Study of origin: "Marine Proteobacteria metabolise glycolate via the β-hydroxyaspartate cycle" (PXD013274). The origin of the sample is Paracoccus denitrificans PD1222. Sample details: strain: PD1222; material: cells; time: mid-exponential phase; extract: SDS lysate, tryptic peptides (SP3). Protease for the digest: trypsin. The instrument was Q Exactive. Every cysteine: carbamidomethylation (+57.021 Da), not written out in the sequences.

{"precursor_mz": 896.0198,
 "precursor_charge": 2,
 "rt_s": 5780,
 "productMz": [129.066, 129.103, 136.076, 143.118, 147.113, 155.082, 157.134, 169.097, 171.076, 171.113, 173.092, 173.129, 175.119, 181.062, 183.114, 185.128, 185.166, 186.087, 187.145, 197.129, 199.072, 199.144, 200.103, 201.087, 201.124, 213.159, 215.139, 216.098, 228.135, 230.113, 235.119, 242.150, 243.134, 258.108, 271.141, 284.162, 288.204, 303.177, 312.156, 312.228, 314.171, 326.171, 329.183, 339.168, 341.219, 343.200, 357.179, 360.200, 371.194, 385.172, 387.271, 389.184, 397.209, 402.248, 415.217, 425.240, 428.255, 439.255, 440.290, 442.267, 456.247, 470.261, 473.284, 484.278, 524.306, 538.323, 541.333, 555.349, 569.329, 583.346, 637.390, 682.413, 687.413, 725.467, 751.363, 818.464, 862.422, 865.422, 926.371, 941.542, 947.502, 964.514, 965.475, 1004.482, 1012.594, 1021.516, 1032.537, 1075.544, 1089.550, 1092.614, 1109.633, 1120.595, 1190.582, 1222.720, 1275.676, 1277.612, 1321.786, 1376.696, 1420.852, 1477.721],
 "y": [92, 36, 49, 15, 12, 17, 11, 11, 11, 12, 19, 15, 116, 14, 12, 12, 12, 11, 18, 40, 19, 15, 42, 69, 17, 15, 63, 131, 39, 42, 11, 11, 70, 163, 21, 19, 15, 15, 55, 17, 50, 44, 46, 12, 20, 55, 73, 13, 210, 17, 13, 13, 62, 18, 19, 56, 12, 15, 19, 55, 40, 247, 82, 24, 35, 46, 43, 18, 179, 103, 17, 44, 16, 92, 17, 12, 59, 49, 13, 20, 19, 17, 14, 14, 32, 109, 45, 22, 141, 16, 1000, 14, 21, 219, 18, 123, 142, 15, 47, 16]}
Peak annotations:
y(1) +R: 175.119
y(2) +Q: 303.177
y(3) +V: 402.248
y(6) +PLI: 725.467
y(8) +SE: 941.542
y(10) +PA: 1109.633
y(11) +L: 1222.720
y(12) +V: 1321.786
y(13) +V: 1420.852
b(2) +GA: 129.066
b(3) +E: 258.108
b(4) +I: 371.194
b(5) +V: 470.261
b(6) +V: 569.329
b(7) +L: 682.413
y(10)-NH3: 1092.614
a(3): 230.113
a(4): 343.200
a(5): 442.267
a(6): 541.333
int. PA: 169.097
int. AE-CO: 173.092
int. IV-CO: 185.166
int. VV: 199.144
int. AE: 201.087
int. IV: 213.159
int. EI-CO: 215.139
int. VQ: 228.135
int. EI: 243.134
int. IVV: 312.228
int. AEI: 314.171
int. IVQ: 341.219
int. PASE: 385.172
Proposed sequence: GAEIVVLPASEPLIVQR [secure]
Modified residues: none
Chemical formula: C81H139N21O24
Precursor mass error: -2.9 ppm
Explained intensity: 60%
Cleavages seen: 11 of 16
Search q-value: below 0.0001
Protein match: histidine kinase (Pden_2779, A1B5R9)
Neutral mass: 1790.025 Da
Order not fixed by the main ion series: G1-A2, P8-A9, S10-E11, P12-I14